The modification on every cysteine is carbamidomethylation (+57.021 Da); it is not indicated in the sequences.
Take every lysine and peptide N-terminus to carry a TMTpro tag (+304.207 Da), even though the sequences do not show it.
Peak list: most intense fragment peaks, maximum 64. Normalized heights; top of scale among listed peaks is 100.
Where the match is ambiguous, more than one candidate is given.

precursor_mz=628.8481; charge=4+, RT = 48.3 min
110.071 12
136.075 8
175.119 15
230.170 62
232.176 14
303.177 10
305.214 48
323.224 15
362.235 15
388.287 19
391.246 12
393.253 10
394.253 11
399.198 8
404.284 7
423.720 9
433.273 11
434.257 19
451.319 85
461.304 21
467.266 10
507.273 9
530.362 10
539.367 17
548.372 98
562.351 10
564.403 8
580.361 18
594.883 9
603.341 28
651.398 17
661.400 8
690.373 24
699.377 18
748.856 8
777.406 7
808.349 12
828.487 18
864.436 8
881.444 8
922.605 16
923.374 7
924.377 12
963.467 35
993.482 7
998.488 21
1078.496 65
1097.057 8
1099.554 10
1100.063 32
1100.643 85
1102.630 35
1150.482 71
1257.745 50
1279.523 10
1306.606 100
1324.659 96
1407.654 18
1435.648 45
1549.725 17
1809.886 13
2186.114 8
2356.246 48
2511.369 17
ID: EEREDDIDEPKPK
Assignment confidence: very strong
Close rivals: -
Molecular formula: C90[13C]21H181N21[15N]6O37
Monoisotopic mass: 2511.3638 Da
Error: -0.2 ppm
Share of listed intensity explained: 35%
Bond coverage: 8 of 12
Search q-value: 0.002
Organism: Mus musculus
Assigned peaks:
110.071 12 ?
136.075 8 ?
175.119 15 ?
230.170 62 ?
232.176 14 ?
303.177 10 ?
305.214 48 whole tag
323.224 15 ?
362.235 15 ?
388.287 19 ?
391.246 12 ?
393.253 10 ?
394.253 11 ?
399.198 8 ?
404.284 7 ?
423.720 9 ?
433.273 11 ?
434.257 19 b1+
451.319 85 y1+
461.304 21 ?
467.266 10 ?
507.273 9 ?
530.362 10 y2-H2O+
539.367 17 y4++
548.372 98 y2+
562.351 10 ?
564.403 8 ?
580.361 18 ?
594.883 9 y5-H2O++
603.341 28 ?
651.398 17 ?
661.400 8 y6++
690.373 24 ?
699.377 18 ?
748.856 8 ?
777.406 7 ?
808.349 12 ?
828.487 18 ?
864.436 8 ?
881.444 8 ?
922.605 16 ?
923.374 7 ?
924.377 12 ?
963.467 35 b5+
993.482 7 ?
998.488 21 ?
1078.496 65 b6+
1097.057 8 ?
1099.554 10 ?
1100.063 32 ?
1100.643 85 ?
1102.630 35 ?
1150.482 71 ?
1257.745 50 ?
1279.523 10 ?
1306.606 100 b8+
1324.659 96 ?
1407.654 18 a9+
1435.648 45 b9+
1549.725 17 ?
1809.886 13 ?
2186.114 8 ?
2356.246 48 ?
2511.369 17 ?

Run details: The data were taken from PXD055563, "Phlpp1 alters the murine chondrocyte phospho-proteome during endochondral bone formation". The biological material was derived from Mus musculus. Sample conditions: material: chondrocytes; extract: total protein (unenriched); fraction: 03. The protease used was trypsin. Acquired on Orbitrap Fusion Lumos.